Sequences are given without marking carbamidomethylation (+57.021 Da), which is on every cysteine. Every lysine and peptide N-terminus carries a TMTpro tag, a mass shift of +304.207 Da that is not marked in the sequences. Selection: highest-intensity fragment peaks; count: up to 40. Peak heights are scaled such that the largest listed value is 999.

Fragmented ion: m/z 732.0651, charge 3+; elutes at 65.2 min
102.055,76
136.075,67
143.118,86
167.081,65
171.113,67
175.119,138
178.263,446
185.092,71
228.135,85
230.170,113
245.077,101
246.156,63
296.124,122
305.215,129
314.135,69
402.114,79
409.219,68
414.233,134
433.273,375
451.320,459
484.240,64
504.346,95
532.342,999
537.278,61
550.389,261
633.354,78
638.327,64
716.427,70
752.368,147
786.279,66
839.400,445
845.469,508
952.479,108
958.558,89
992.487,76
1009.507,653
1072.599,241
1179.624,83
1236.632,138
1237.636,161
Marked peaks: y(1) +R at 175.119 | y(2) +A at 246.156 | y(3) +Y at 409.219 | y(4) +Q at 537.278 | y(5) +T at 638.327 | y(6) +N at 752.368 | y(7) +S at 839.400 | y(8) +L at 952.479 | y(9) +G at 1009.507 | y(12) +GGL at 1236.632 | b(1) +Q at 433.273 | b(2) +V at 532.342 | b(4) +PS at 716.427 | b(5) +E at 845.469 | b(6) +L at 958.558 | b(8) +GG at 1072.599 | y(9)-NH3 at 992.487 | a(2) at 504.346 | internal-LG-CO at 143.118 | internal-PS-H2O at 167.081 | internal-LG at 171.113 | internal-PS at 185.092 | internal-LGG at 228.135 | internal-PSE-H2O at 296.124 | internal-PSE at 314.135 | internal-PSELG at 484.240 | E immonium at 102.055 | Y immonium at 136.075 | cleaved tag at 305.215 | y(12) isotope at 1237.636
Best candidate: QVPSELGGLGLSNTQYAR
Probability: 99%
Mods: only the fixed ones; Mass error: +0.9 ppm; Backbone bonds with an ion: 15 of 17; Taxon: Mus musculus; Observed mass: 2193.173 Da; Cleavage: one end was not made by the enzyme; Residues the ladder does not order: P3-S4

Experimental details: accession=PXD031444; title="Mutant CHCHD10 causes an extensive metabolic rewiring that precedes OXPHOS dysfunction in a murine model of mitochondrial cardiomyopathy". Organism: Mus musculus. Sample conditions: material: heart. For digestion, trypsin was used. Mass spectrometer: Orbitrap Fusion Lumos. Fragmentation method: HCD.